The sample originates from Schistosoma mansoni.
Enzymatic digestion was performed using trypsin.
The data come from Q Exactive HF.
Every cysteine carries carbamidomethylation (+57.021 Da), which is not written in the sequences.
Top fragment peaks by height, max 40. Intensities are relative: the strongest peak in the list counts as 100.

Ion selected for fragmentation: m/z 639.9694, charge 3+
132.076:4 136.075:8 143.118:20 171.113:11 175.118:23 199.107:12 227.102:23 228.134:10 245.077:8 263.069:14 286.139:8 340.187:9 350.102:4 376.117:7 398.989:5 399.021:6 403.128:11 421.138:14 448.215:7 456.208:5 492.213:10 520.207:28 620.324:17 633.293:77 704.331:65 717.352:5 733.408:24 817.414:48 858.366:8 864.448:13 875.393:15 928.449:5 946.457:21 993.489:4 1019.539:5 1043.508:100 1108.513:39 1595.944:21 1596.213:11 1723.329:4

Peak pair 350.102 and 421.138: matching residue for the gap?
They sit 71.036 apart, and that matches alanine (A) (residue mass 71.037).

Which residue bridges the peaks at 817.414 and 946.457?
Gap: 129.043 | Match: glutamate (E) | Residue mass: 129.043

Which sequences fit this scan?
M(ox)DSAVLNQPELAGQSADR [0.99]

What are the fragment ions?
y10 = 1043.508; b6 = 633.293; y7 = 704.331; y8 = 817.414; b5 = 520.207; internal PE = 227.102; y1 = 175.118; y9 = 946.457; b8 = 875.393; b4 = 421.138; b2 = 263.069; internal PE-28 = 199.107; b4-18 = 403.128; a5 = 492.213; internal LN = 228.134; internal PEL = 340.187; b8-17 = 858.366; y4 = 448.215; y9-18 = 928.449; b5-64 = 456.208; b3 = 350.102
Probable co-eluting peptide: AVDEMLSSEVAK, 2+, precursor 639.82. Ions: b2 = 171.113; b3 = 286.139; y6 = 620.324; y7 = 733.408; y8 = 864.448; y9 = 993.489; y10 = 1108.513